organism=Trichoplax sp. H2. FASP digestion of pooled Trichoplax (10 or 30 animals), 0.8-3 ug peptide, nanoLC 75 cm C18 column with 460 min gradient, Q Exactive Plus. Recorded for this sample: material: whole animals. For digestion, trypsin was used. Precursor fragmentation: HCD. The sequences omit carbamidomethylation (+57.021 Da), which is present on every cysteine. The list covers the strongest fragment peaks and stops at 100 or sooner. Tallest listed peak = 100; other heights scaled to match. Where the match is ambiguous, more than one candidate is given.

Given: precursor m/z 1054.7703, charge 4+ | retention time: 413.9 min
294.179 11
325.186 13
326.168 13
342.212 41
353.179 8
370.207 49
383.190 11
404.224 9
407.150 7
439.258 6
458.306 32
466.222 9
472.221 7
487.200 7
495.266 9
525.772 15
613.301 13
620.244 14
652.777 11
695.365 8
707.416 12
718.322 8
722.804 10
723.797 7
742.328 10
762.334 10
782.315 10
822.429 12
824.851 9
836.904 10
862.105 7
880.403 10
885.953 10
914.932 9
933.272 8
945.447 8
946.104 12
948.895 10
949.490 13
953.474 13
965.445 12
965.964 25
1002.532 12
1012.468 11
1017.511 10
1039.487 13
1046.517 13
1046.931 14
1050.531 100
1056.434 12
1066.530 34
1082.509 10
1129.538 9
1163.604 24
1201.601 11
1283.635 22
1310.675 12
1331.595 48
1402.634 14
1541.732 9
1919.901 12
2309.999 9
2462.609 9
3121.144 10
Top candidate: GQAIPEVLNEYKEVGADLNVM[Oxidation]PFCSQFIPMDVINHPK - 0.60
Annotation:
  495.266 y4
  707.416 y6
  822.429 y7
  953.474 y8
  1050.531 y9
  525.772 y9++
  1163.604 y10
  1310.675 y11
  965.445 y16++
  370.207 b4
  695.365 b7
  353.179 b4-NH3
  342.212 a4
  326.168 int. PEV
  407.150 int. NEY
  620.244 int. PFCSQ